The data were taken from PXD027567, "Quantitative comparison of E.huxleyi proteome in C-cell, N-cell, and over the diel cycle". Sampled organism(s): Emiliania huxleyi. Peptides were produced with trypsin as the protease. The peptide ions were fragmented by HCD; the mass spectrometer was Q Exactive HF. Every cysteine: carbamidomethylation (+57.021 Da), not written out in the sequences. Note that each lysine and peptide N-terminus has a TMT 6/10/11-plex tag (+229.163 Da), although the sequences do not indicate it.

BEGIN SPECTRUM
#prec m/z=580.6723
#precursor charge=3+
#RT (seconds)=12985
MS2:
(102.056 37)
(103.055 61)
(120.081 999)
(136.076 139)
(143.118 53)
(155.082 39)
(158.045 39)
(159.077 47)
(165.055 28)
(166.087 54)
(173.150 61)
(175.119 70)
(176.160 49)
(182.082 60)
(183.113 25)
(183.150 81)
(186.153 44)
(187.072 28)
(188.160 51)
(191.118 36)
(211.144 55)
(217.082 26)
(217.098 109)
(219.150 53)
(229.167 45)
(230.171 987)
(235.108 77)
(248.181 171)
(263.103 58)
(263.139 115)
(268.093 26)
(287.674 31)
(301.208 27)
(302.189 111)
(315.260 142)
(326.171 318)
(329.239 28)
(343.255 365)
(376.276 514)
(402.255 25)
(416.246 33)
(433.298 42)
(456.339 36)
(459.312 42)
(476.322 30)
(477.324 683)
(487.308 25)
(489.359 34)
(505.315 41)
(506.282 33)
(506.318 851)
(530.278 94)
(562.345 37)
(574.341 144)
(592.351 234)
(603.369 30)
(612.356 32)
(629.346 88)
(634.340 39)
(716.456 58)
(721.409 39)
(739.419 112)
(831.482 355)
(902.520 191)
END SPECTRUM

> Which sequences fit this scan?
IYPLDAVFDTK
Posterior probability: 99%
Not ruled out: nothing close

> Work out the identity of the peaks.
120.081 is F immonium, 136.076 is Y immonium, 159.077 is int DA-CO, 183.150 is int PL-CO, 187.072 is int DA, 211.144 is int PL, 217.082 is int DT, 230.171 is cleaved tag, 235.108 is int FD-CO, 263.103 is int FD, 287.674 is y3-H2O++, 315.260 is a1, 326.171 is int PLD, 343.255 is b1, 376.276 is y1, 459.312 is y2-H2O, 477.324 is y2, 506.318 is b2, 574.341 is y3-H2O, 592.351 is y3, 603.369 is b3, 716.456 is b4, 721.409 is y4-H2O, 739.419 is y4, 831.482 is b5, 902.520 is b6

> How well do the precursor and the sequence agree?
Theoretical m/z 580.6710; mass error +2.3 ppm.